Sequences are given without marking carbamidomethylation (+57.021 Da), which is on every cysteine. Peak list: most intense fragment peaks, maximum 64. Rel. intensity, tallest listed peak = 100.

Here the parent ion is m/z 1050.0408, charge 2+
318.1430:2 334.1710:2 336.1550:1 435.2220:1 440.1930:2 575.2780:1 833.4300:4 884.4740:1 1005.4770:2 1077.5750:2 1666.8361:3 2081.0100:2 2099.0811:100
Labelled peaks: 318.1430 b3-H2O, 336.1550 b3, 435.2220 b4, 575.2780 b6-H2O, 833.4300 y7, 1005.4770 b10-NH3, 1077.5750 y9, 2099.0811 precursor
Candidates, best first: {"STFVSATNITMLNDSEKIK": "about even"}
Observed mass: 2098.067 Da

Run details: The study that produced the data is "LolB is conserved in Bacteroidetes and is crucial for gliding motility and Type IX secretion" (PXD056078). The sample was prepared from Flavobacterium johnsoniae. Peptides were generated by digestion with trypsin. Which instrument? timsTOF Pro.